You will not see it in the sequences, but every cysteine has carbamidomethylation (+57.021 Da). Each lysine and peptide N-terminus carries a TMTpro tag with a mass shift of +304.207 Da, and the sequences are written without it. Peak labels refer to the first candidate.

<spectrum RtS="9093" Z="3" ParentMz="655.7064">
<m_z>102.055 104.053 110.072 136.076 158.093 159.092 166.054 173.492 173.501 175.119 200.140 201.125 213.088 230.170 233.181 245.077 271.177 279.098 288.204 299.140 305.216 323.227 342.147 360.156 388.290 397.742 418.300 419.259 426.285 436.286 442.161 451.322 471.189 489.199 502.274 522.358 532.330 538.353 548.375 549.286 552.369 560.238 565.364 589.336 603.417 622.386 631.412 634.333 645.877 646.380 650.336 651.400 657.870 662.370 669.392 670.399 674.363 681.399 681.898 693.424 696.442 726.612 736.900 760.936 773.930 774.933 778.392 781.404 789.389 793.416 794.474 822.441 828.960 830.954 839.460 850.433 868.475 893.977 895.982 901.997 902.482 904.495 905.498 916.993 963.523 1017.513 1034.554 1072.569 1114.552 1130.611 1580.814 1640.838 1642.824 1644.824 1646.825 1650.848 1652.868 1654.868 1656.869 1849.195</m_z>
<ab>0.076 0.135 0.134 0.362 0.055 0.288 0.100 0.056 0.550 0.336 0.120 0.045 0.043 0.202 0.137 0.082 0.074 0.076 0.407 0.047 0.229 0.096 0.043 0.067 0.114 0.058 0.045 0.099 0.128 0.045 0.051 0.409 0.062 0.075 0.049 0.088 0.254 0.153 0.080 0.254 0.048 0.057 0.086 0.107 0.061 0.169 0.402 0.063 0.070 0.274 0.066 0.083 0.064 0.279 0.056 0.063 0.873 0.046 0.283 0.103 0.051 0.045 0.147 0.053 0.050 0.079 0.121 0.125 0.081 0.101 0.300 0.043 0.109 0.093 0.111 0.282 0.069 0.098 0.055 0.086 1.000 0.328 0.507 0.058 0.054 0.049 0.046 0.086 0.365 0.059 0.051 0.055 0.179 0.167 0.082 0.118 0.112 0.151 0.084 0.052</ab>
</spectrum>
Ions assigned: Imm-E 102.055 | y1-NH3 158.093 | Imm-W 159.092 | y1 175.119 | y2-NH3 271.177 | y2 288.204 | intact tag 305.216 | b1 419.259 | b2^2 426.285 | b4^2 532.330 | b6^2 646.380 | y5 674.363 | b7^2 681.898 | y10^2 773.930 | b8^2 774.933 | y6 789.389 | b9-NH3^2 830.954 | b9^2 839.460 | y7 902.482 | y8 1017.513 | y9 1114.552
Peptide: NKPDIDAWELR [high]
Elemental formula: C76[13C]14H143N19[15N]4O25
Explained intensity: 35%
Bond coverage: 10 of 10
From protein: Cytochrome c oxidase subunit 5A, mitochondrial (Cox5a, P12787)
Neutral mass: 1964.097 Da
Cleavage: one end was not made by the enzyme
Order not shown by the fragments: none

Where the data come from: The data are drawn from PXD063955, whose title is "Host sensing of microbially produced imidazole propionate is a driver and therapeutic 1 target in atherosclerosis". Source species: Mus musculus. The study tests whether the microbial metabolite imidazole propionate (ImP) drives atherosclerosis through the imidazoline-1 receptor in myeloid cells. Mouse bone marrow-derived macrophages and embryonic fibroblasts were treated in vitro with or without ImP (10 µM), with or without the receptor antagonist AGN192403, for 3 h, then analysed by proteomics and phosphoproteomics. The protease here was trypsin. Instrument: Orbitrap Fusion; fragmentation: HCD.